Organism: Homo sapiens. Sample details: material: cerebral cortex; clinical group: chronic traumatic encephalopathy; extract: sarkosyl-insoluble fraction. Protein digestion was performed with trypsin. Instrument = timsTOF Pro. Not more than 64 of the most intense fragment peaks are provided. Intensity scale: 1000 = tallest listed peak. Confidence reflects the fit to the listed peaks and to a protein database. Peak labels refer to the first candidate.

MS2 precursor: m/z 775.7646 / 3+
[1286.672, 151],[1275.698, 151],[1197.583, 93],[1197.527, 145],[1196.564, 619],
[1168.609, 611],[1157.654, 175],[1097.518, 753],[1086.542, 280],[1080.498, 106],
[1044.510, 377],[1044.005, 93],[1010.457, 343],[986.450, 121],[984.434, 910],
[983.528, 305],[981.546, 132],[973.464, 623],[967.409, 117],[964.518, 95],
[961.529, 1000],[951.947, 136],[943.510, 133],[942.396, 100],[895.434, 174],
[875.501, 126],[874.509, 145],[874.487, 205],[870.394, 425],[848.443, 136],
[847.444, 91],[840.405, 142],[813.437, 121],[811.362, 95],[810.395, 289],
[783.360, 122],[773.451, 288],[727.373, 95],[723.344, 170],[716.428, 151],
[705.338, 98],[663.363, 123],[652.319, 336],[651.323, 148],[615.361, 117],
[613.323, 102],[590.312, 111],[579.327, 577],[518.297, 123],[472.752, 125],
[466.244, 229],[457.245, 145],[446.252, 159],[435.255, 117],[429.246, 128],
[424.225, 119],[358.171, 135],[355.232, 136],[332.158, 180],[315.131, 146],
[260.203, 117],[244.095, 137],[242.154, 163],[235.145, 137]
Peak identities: 472.752 (y10-NH3++), 518.297 (b5), 579.327 (y12++), 663.363 (y14-NH3++), 716.428 (y7), 773.451 (y8), 874.509 (y9), 943.510 (y10-H2O), 961.529 (y10), 983.528 (b10), 1157.654 (y12), 1168.609 (b12)
Match: (pyro)-QPIPVASHAVGQPVSTGGQTLVAK
Confidence: 90%
PTMs: cyclisation to pyroglutamate on the N-terminus | Bonds covered: 7 of 23 | Protein match: Myocardin-related transcription factor B (MRTFB, Q9ULH7) | Position in protein: 641-664 | Taxon: Homo sapiens | Observed mass: 2324.272 Da